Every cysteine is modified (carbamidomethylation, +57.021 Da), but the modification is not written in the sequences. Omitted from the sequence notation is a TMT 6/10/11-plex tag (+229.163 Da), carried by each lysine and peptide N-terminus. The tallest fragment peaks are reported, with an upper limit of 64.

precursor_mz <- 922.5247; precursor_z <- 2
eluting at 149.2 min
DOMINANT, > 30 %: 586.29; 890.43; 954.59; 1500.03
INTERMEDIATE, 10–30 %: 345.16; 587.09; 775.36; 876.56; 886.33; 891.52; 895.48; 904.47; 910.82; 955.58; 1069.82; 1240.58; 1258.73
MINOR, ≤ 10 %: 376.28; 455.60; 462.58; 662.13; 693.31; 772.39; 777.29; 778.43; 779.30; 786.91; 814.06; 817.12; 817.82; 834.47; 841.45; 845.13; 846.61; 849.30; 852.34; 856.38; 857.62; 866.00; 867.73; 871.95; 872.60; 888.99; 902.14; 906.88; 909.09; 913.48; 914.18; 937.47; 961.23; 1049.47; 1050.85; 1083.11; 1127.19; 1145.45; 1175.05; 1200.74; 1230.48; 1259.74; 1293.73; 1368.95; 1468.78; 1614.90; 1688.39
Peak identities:
376.28 → y1 +K
586.29 → y3 +PL
857.62 → y6 +ASL
954.59 → y7 +P
1069.82 → y8 +D
1368.95 → y10 +WI
1500.03 → y11 +M
345.16 → b1 +N(+0.98)
775.36 → b4 +MWI
890.43 → b5 +D
1145.45 → b8 +PAS
1258.73 → b9 +L
1468.78 → b11 +PL
1240.58 → b9-H2O
913.48 → precursor-H2O++
891.52 → b5 iso1
955.58 → y7 iso1
1259.74 → b9 iso1
Top candidate: N(+0.98)MWIDPASLPLK
Est. probability: 99%
Other contenders: n/a
Modifications: deamidation on N1; Bond coverage: 8 of 11; Protein: serine--tRNA ligase (PAPYR_8621, A0ABQ8UAB9); Position in protein: 274-285; Organism: Paratrimastix pyriformis; Neutral mass: 1843.035 Da; Order taken from the database: W3-I4, A7-S8, P10-L11

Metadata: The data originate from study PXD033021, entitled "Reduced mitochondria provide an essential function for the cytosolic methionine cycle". Sample species: Paratrimastix pyriformis. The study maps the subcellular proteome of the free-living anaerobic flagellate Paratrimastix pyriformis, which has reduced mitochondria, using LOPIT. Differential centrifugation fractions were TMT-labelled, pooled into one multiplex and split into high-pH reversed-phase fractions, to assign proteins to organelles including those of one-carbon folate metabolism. Conditions of this sample: material: cells; tmt channels: differential centrifugation subcellular fractions (LOPIT). Enzyme used for proteolysis: trypsin. Which instrument and fragmentation? Orbitrap Fusion and CID. Fragments were measured at unit resolution, so match them within 0.5 m/z.